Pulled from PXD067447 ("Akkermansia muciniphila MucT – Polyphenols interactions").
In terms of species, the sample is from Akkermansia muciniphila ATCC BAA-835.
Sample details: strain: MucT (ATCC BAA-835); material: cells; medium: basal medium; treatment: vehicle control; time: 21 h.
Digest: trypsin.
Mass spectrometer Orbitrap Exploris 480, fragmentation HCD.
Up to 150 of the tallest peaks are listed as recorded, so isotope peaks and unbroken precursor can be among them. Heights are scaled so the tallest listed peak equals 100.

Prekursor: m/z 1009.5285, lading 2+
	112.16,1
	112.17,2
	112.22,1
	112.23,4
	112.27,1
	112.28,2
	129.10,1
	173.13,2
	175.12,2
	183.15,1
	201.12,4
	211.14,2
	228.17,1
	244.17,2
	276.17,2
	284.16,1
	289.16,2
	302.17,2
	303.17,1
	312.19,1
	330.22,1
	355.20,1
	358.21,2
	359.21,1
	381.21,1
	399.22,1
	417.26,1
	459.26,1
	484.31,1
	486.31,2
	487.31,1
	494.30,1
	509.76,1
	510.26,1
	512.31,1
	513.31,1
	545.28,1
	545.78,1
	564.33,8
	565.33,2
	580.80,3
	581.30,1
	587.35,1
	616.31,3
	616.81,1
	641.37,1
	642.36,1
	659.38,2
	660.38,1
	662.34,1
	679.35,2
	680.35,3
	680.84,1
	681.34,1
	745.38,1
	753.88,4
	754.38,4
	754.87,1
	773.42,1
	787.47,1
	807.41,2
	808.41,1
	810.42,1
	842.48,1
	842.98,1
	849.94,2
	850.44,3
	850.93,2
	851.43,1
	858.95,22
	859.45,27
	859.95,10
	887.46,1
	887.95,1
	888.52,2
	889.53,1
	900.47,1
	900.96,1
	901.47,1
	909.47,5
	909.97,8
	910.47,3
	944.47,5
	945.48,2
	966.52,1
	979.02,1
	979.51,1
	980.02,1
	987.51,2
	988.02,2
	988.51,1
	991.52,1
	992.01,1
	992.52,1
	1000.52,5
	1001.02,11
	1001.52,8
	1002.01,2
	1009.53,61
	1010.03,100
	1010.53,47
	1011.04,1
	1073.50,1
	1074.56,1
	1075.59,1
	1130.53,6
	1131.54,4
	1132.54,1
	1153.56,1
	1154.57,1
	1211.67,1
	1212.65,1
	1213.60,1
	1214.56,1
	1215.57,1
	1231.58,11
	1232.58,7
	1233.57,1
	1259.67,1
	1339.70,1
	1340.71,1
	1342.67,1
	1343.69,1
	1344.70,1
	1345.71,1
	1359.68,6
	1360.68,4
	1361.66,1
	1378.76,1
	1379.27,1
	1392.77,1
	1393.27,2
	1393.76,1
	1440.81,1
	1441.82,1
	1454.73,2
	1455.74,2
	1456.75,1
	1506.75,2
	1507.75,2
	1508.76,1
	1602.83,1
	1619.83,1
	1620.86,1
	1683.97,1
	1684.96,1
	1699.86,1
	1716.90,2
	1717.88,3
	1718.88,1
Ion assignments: a2+ 173.13; y1+ 175.12; internal-PL-CO 183.15; b2+ 201.12; internal-PL 211.14; internal-FK 276.17; b3-H2O+ 284.16; y2+ 289.16; b3+ 302.17; b3+ 13C 303.17; internal-LTP 312.19; internal-PLF 358.21; internal-PLF 13C 359.21; b4-H2O+ 381.21; b4+ 399.22; y3+ 417.26; internal-TPLF 459.26; a5+ 484.31; internal-PLFK 486.31; internal-PLFK 13C 487.31; b5-H2O+ 494.30; b5+ 512.31; b5+ 13C 513.31; y4+ 564.33; y4+ 13C 565.33; internal-PLFKT 587.35; b6-H2O+ 641.37; b6+ 659.38; b6+ 13C 660.38; y5+ 679.35; y11++ 680.35; y11++ 13C 680.84; y11++ 13C2 681.34; y12++ 753.88; y12++ 13C 754.38; b7+ 787.47; y6+ 807.41; y6+ 13C 808.41; y13++ 810.42; y14-H2O++ 849.94; y14-NH3++ 850.44; y14++ 858.95; y14++ 13C 859.45; y14++ 13C2 859.95; b8+ 888.52; b8+ 13C 889.53; y15-H2O++ 900.47; y15-NH3++ 900.96; y15++ 909.47; y15++ 13C 909.97; y15++ 13C2 910.47; y7+ 944.47; y7+ 13C 945.48; precursor-H2O++ 1000.52; precursor-NH3++ 1001.02; precursor-NH3++ 13C 1001.52; precursor-NH3++ 13C2 1002.01; precursor++ 1009.53; precursor++ 13C 1010.03; precursor++ 13C2 1010.53; y8+ 1073.50; y9+ 1130.53; y9+ 13C 1131.54; y9+ 13C2 1132.54; y10-NH3+ 1214.56; y10-NH3+ 13C 1215.57; y10+ 1231.58; y10+ 13C 1232.58; b12+ 1339.70; b12+ 13C 1340.71; y11+ 1359.68; y11+ 13C 1360.68; b13+ 1454.73; b13+ 13C 1455.74; b13+ 13C2 1456.75; y12+ 1506.75; y12+ 13C 1507.75; y12+ 13C2 1508.76; y13+ 1619.83; y14-NH3+ 1699.86; y14+ 1716.90
Best hit: SLTPLFKTGEHQDFKNR, near certain
Chemical formula: C90H140N26O27; Theoretical neutral mass: 2017.0381 Da; Precursor error: +2.1 ppm; Intensity explained: 87%; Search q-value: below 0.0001; Protein: Sulfatase (Amuc_1033, B2UQX4); Taxon: Akkermansia muciniphila; Measured neutral mass: 2017.042 Da